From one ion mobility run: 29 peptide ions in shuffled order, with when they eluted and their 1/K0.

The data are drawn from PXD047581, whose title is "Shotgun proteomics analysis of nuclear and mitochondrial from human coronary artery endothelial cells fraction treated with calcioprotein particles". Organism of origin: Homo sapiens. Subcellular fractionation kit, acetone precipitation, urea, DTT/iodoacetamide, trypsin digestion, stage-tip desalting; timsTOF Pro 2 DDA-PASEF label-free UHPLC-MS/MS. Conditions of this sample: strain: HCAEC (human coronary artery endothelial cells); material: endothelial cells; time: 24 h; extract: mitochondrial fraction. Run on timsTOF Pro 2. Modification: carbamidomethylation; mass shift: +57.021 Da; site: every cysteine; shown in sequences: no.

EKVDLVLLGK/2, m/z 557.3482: 27.0 min, 1/K0 0.882
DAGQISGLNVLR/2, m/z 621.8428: 31.9 min, 1/K0 0.928
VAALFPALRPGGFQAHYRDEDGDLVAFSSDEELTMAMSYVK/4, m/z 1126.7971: 50.2 min, 1/K0 1.108
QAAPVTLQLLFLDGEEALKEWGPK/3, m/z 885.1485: 53.6 min, 1/K0 1.047
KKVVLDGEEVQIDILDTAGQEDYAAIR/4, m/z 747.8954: 41.9 min, 1/K0 0.938
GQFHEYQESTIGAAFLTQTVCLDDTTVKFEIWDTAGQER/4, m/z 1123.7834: 50.8 min, 1/K0 1.136
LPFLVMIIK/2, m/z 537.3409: 50.7 min, 1/K0 0.868
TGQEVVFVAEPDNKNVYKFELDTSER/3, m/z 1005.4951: 36.1 min, 1/K0 1.123
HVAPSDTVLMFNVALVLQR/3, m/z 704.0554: 50.1 min, 1/K0 1.005
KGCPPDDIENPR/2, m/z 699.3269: 9.3 min, 1/K0 0.952
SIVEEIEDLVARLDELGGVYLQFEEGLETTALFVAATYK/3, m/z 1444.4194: 54.8 min, 1/K0 1.275
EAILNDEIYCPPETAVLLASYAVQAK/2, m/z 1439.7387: 51.8 min, 1/K0 1.419
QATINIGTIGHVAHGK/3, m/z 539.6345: 19.1 min, 1/K0 0.855
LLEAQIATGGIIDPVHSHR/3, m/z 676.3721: 31.7 min, 1/K0 0.892
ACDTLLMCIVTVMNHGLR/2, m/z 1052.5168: 51.8 min, 1/K0 1.290
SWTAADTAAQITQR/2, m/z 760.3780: 24.9 min, 1/K0 1.003
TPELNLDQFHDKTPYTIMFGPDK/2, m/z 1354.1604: 43.0 min, 1/K0 1.385
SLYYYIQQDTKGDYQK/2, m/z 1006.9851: 25.4 min, 1/K0 1.194
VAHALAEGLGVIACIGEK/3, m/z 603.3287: 38.9 min, 1/K0 0.919
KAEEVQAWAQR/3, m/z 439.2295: 11.5 min, 1/K0 0.744
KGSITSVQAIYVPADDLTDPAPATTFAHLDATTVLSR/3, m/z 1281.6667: 47.3 min, 1/K0 1.243
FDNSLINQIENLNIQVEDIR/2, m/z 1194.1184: 51.5 min, 1/K0 1.282
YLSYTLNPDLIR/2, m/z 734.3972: 39.4 min, 1/K0 1.008
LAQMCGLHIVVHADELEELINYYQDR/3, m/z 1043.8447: 49.5 min, 1/K0 1.160
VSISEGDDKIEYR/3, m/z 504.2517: 17.2 min, 1/K0 0.786
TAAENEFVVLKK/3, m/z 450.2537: 19.1 min, 1/K0 0.736
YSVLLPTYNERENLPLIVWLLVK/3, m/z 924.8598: 53.5 min, 1/K0 1.040
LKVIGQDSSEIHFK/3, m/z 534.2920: 20.9 min, 1/K0 0.833
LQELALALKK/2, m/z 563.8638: 22.6 min, 1/K0 0.920